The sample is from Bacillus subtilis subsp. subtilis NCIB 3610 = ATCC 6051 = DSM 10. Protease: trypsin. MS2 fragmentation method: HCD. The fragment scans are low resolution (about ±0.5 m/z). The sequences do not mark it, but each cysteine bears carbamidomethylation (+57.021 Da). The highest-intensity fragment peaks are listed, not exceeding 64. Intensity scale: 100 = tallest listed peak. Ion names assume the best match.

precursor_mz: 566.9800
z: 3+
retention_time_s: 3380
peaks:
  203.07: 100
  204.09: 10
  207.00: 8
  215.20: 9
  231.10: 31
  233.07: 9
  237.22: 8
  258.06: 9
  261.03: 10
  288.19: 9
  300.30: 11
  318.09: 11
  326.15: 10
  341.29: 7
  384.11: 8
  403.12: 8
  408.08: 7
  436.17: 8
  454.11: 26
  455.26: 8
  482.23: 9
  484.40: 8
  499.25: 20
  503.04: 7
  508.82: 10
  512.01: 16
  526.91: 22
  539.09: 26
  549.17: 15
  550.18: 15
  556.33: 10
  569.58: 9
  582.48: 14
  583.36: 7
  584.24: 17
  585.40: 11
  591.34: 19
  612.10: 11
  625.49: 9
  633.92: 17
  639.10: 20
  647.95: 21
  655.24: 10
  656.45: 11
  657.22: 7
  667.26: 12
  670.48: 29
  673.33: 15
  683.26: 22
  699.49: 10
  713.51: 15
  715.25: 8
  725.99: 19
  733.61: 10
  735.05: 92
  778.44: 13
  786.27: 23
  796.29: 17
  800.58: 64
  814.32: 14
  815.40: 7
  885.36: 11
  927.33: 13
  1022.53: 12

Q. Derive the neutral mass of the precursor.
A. 1697.918 Da. Working: subtract the proton mass 1.00728 from the m/z, then multiply by 3.

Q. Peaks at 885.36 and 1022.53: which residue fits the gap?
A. The gap comes to 137.17. The residue that fits is histidine (H), residue mass 137.06.

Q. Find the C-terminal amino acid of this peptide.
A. Valine (V)

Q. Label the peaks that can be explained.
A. 288.19 is y3, 673.33 is y6, 885.36 is y8, 1022.53 is y9, 512.01 is y9(2+), 670.48 is y12(2+), 735.05 is y13(2+), 800.58 is y14(2+), 231.10 is b2, 814.32 is b7, 408.08 is b7(2+), 203.07 is a2, 815.40 is b7 M+1

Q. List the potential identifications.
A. VMEGLFHVIKQEIGV (0.99)

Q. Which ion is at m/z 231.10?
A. Ion b2 is the peak at m/z 231.10: the first 2 residues (VM), charge 1+.

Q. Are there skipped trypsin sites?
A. 1 skipped, after K10.